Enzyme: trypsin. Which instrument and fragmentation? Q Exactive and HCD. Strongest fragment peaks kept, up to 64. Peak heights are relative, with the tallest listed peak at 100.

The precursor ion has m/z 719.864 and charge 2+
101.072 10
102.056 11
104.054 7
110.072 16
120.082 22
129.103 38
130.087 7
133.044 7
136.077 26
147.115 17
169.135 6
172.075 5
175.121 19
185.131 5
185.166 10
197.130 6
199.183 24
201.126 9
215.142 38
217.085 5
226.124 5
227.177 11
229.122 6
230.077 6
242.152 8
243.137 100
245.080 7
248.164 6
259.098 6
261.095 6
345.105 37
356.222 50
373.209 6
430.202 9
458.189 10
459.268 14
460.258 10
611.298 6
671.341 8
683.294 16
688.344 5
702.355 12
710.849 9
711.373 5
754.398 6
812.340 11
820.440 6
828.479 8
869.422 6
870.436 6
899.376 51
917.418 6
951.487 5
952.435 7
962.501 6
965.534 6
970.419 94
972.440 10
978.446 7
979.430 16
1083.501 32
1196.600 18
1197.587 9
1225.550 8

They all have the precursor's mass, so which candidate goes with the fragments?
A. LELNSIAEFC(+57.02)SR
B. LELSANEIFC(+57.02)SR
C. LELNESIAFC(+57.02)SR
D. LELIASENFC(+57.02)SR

D fits best.

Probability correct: 99%
Ions assigned:
  102.056 imm(E)
  120.082 imm(F)
  133.044 imm(C(cam))
  175.121 y1+
  185.131 int. IA
  199.183 int. LI-CO
  215.142 a2+
  217.085 int. SE
  227.177 int. LI
  243.137 b2+
  356.222 b3+
  683.294 y5+
  710.849 prec-H2O++
  812.340 y6+
  899.376 y7+
  970.419 y8+
  1083.501 y9+